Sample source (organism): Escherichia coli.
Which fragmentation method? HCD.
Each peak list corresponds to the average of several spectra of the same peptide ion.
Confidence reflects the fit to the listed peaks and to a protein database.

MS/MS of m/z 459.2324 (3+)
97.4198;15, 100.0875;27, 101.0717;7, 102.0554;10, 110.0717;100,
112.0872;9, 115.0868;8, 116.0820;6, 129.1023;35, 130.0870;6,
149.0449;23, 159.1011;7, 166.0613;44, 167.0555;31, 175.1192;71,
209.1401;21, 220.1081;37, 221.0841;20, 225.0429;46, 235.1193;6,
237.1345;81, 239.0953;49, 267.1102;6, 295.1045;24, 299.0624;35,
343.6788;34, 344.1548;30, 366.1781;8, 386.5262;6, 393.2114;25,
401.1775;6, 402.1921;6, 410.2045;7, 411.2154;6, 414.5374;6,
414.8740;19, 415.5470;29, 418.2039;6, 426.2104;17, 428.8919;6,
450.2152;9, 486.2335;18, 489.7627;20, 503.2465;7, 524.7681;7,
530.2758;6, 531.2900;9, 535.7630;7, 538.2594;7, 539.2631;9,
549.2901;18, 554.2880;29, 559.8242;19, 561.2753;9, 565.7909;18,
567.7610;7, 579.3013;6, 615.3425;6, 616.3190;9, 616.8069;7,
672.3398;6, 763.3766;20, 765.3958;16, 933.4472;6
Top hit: VHE[Dioxidation]GRPHIQDR
Conf.: very strong, 99%
PTMs: dioxidation on E3 | Backbone bonds with an ion: 7 of 10 | From protein: Carbamoyl phosphate synthase large chain (carB, P00968) | Species: Escherichia coli | Stretches of unproven order: G4-R5, P6-H7, Q9-D10
Fragment matches: 101.0717 imm Q; 110.0717 imm H; 112.0872 imm R-NH3; 175.1192 y1; 209.1401 a2; 237.1345 b2; 401.1775 y3-NH3; 418.2039 y3; 426.2104 y10³⁺; 489.7627 y8²⁺; 531.2900 y4; 561.2753 y9-H2O²⁺; 765.3958 y6